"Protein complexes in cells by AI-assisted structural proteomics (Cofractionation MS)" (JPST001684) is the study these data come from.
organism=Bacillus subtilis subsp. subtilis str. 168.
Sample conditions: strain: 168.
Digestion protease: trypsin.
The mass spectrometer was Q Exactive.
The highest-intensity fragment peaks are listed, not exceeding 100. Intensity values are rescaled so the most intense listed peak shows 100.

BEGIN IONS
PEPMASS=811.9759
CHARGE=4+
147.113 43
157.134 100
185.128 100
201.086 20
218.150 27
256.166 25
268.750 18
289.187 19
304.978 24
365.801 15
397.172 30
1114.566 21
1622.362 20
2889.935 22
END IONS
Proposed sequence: ALAELPSREGLLSMLLSVLQAPVRNLALAAK (weak)
Ion assignments:
147.113	y1+
218.150	y2+
289.187	y3+
185.128	b2+
256.166	b3+
157.134	a2+
201.086	internal-AE